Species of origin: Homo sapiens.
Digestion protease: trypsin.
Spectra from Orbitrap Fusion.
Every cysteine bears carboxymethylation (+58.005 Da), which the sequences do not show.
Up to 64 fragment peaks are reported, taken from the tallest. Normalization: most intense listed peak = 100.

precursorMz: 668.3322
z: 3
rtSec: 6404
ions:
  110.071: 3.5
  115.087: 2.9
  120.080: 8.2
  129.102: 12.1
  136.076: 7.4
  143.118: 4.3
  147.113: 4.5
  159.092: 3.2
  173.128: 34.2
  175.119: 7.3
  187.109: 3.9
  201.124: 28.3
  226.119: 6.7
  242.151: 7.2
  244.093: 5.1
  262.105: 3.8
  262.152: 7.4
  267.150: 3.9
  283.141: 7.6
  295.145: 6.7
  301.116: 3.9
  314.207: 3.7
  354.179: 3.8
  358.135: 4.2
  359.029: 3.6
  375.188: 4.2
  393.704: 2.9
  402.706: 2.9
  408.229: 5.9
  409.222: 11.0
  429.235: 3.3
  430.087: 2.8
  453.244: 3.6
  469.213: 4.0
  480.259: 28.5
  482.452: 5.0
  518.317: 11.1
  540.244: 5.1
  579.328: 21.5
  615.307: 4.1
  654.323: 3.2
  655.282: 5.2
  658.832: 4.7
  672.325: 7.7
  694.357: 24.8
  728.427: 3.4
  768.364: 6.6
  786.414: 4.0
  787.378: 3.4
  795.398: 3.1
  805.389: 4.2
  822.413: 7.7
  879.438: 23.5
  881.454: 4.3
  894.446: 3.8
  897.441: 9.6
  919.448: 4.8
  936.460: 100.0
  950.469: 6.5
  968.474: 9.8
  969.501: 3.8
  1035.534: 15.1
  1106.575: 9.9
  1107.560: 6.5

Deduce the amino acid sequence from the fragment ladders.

Precursor (3+) at m/z 668.3322: neutral mass 2001.975 Da.

Start at 19.018 (water plus a proton) and follow the y series from the C-terminus:
y1 175.119: +156.101 = R
y2 262.152: +87.033 = S
y3 409.222: +147.070 = F
y4 480.259: +71.037 = A
y5 579.328: +99.069 = V
y6 694.357: +115.029 = D
y7 822.413: +128.056 = Q
y8 879.438: +57.025 = G
y9 936.460: +57.022 = G
y10 1035.534: +99.074 = V
y11 1106.575: +71.041 = A
Spacing between the final y ion and MH+: 896.41 = a gap that this step does not resolve

b ions in order from the N-terminus, measured from a proton (1.007):
b2 201.124: +200.117 = maybe L/I + S, or T + V; order not shown
b3 314.207: +113.083 = L/I
b4 429.235: +115.028 = D
b(n) 615.307: +186.072 = maybe W, or A + D, or E + G; order not shown
b(n) 672.325: +57.018 = G
b(n) 897.441: +225.116 = maybe P + Q; order not shown
b(n) 968.474: +71.033 = A

Putting the steps together: <gap 200.117>LD<gap 186.072>G<gap 225.116>AVGGQDVAFSR. This is not a full sequence. Leu and Ile weigh the same, so both are written L.

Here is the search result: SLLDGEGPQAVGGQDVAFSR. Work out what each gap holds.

SL accounts for the 200.117 gap (calc. 200.116).
GE accounts for the 186.072 gap (calc. 186.064).
PQ accounts for the 225.116 gap (calc. 225.111).
The peptide's calculated mass is 2001.976 Da.

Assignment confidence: 99%
Peak annotations: {"120.080": "Imm-F", "173.128": "a2", "175.119": "y1", "201.124": "b2", "226.119": "int(PQ)", "244.093": "int(QD)", "262.152": "y2", "283.141": "int(GPQ)", "301.116": "int(GQD)", "314.207": "b3", "354.179": "int(GPQA)", "358.135": "int(GGQD)", "402.706": "y7-H2O++", "409.222": "y3", "429.235": "b4", "453.244": "int(PQAVG)", "480.259": "y4", "579.328": "y5", "615.307": "b6", "654.323": "b7-H2O", "672.325": "b7", "694.357": "y6", "805.389": "y7-NH3", "822.413": "y7", "879.438": "y8", "897.441": "b9", "936.460": "y9", "950.469": "b10-H2O", "968.474": "b10", "1035.534": "y10", "1106.575": "y11"}